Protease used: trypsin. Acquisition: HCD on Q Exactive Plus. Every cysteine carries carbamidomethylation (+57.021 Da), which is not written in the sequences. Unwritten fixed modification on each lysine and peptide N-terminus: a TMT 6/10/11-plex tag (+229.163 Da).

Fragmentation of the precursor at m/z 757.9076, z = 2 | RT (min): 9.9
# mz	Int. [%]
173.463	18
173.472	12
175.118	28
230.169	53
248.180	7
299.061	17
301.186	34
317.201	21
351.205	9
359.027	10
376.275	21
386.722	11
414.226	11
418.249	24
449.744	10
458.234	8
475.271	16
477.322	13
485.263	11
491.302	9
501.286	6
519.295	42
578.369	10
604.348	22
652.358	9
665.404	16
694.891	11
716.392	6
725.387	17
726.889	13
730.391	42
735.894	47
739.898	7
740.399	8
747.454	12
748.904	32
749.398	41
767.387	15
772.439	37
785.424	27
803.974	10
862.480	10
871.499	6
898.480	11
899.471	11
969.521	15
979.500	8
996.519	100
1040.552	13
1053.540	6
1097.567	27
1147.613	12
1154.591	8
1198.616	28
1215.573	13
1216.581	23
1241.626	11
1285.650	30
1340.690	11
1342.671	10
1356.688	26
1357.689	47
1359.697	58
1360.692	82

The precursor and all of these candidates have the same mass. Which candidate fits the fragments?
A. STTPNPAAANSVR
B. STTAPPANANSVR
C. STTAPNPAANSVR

A, STTPNPAAANSVR.

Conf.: 0.99
What each peak is:
ion	m/z
y10+	996.519
cleaved tag	230.169
b5+	730.391
b3+	519.295
precursor-NH3++	749.398
precursor-H2O++	748.904
y12+	1198.616
y1+	175.118
y8+	785.424
y11+	1097.567
b2+	418.249
b1+	317.201
b8+	969.521
b9+	1040.552
b7+	898.480
y9+	899.471
b11+	1241.626
b12+	1340.690
a3+	491.302
b10+	1154.591
y4-NH3+	458.234
y10-NH3+	979.500
b3-H2O+	501.286